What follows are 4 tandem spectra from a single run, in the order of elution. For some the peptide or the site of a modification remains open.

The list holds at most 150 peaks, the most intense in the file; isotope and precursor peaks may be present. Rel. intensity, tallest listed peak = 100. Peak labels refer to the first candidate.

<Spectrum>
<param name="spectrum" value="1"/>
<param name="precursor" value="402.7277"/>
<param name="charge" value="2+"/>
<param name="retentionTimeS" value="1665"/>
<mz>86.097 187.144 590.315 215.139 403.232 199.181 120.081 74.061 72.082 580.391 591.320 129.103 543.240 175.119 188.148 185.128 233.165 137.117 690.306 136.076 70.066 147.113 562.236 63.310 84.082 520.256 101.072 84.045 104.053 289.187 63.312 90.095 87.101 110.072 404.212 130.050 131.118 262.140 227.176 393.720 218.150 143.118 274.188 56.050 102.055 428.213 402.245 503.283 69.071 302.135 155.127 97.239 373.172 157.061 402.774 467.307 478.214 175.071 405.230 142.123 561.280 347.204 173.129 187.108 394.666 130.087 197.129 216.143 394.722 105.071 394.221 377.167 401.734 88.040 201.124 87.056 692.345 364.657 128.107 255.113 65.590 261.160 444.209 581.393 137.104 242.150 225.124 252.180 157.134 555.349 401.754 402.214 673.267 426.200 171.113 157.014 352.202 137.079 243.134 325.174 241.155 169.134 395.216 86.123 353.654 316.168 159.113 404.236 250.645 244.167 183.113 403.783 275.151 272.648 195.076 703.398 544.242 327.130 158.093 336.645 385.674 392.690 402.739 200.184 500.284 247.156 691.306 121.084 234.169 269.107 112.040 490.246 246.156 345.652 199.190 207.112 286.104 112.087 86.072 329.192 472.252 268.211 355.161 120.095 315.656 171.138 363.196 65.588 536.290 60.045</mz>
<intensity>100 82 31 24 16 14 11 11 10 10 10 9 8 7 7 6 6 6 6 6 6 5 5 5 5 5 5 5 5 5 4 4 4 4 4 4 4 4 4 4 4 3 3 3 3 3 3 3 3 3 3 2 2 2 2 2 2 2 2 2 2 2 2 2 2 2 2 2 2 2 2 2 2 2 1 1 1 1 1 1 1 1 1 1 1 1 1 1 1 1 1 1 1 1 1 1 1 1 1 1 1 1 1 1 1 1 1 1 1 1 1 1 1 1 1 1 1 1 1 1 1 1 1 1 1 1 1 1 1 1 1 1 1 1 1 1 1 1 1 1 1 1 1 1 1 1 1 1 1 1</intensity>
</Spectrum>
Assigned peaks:
60.045,Imm-S
74.061,a1
84.045,Imm-E-H2O
84.082,Imm-K-NH3
86.097,Imm-L/I
87.056,Imm-N
87.101,Imm-L/I isotope
102.055,Imm-E
129.103,y1-H2O
130.087,y1-NH3
147.113,y1
173.129,internal-LS-CO
183.113,internal-LS-H2O
187.144,a2
188.148,a2 isotope
197.129,b2-H2O
201.124,internal-LS
215.139,b2
216.143,b2 isotope
225.124,internal-EL-H2O
243.134,internal-EL
352.202,y6++
393.720,p-H2O++
394.221,p-H2O++ isotope
444.209,internal-LSNE
503.283,y4
590.315,y5
591.320,y5 isotope
703.398,y6
First choice: TLSNELK (confidence 30%) / TLSQIDK (confidence 25%)
Precursor neutral mass: 803.441 Da

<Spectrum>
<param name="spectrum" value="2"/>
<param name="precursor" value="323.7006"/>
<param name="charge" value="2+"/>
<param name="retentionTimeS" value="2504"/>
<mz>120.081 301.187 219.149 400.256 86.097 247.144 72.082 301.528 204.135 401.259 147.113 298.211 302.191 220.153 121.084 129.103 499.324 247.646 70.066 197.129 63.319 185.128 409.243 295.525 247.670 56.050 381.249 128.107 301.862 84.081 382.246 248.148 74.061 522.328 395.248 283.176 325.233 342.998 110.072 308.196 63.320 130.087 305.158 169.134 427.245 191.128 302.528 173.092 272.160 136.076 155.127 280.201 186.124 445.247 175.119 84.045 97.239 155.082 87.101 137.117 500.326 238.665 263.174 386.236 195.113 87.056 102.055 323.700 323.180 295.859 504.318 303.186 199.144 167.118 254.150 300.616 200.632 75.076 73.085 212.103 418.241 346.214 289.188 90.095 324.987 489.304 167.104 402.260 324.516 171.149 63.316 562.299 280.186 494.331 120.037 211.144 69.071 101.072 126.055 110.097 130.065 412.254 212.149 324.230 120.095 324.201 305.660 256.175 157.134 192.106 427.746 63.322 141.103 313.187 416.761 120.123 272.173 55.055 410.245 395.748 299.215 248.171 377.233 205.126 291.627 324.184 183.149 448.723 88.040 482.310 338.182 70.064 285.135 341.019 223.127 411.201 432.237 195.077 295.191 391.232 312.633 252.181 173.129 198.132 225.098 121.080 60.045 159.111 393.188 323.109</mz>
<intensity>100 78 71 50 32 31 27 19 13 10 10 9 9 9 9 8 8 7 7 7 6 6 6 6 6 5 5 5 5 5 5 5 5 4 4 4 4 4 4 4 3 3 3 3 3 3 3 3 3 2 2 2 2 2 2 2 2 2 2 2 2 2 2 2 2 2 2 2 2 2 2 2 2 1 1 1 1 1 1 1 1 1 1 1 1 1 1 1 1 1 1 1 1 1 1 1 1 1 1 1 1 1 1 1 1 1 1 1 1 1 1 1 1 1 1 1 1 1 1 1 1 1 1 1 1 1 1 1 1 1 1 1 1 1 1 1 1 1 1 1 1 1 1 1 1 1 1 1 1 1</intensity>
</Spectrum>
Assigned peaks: -
First choice: not identified
Precursor neutral mass: 645.387 Da

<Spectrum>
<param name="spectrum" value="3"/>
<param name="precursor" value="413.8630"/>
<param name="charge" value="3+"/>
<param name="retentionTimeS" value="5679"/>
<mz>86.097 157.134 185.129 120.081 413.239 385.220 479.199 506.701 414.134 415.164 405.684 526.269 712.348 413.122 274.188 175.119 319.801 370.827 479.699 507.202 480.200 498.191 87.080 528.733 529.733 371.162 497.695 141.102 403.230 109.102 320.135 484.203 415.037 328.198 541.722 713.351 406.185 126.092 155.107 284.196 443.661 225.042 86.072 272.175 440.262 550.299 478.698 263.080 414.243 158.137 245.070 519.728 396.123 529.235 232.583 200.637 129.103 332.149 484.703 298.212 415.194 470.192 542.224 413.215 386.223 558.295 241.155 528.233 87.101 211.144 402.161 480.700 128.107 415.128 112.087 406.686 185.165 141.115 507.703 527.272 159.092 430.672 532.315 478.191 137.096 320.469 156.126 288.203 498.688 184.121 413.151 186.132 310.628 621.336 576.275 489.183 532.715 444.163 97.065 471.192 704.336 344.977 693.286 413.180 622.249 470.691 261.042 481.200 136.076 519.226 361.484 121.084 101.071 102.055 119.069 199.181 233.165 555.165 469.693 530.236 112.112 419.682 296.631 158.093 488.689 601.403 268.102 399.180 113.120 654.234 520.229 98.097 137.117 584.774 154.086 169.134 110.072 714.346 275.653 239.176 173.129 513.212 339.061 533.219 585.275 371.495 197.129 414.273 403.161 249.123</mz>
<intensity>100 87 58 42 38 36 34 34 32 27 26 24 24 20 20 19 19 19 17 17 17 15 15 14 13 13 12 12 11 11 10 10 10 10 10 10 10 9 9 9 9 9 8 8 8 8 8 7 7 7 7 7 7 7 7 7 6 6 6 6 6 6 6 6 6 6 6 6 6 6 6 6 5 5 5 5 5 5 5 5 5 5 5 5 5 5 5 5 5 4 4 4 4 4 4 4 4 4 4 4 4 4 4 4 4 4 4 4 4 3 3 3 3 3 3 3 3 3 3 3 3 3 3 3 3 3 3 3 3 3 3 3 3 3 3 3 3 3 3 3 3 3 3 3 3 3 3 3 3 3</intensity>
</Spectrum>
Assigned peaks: -
First choice: unidentified
Precursor neutral mass: 1238.567 Da

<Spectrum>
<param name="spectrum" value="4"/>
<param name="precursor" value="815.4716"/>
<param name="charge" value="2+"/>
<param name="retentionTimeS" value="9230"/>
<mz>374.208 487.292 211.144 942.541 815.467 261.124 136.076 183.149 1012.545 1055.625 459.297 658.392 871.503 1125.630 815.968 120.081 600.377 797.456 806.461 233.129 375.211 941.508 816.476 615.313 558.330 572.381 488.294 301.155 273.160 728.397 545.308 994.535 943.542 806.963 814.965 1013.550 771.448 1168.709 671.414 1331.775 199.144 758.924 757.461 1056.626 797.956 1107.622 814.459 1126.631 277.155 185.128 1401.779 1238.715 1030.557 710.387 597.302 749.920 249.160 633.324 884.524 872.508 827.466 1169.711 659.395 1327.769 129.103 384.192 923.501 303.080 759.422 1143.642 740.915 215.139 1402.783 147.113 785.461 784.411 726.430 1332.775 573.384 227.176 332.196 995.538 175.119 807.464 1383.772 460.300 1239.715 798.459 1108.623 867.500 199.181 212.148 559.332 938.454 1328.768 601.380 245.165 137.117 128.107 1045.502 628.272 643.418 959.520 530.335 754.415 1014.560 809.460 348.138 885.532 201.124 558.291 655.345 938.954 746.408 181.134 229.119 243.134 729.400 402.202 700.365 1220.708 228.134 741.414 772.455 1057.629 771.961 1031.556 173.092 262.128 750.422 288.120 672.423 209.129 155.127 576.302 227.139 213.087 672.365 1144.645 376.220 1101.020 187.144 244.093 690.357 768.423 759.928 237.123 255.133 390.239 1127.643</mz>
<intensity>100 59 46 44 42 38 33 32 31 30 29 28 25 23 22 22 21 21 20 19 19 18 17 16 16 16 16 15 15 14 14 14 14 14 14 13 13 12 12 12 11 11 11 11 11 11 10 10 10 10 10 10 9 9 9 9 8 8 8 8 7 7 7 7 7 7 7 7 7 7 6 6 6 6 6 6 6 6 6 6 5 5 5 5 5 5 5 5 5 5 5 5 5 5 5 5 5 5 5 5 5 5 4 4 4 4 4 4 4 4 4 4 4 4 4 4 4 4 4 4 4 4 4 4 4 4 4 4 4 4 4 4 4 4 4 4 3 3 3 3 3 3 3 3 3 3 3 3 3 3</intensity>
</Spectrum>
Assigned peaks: -
First choice: no reliable match
Precursor neutral mass: 1628.929 Da

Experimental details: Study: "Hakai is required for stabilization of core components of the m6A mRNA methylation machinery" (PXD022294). Organism(s): Drosophila melanogaster. Sample conditions: strain: S2R+; material: cells; silac mix: Hakai knockdown (heavy) vs lacZ control knockdown (light), forward. The proteins underwent trypsin digestion. The fragmentation method was HCD, and the measurements were made on Q Exactive Plus.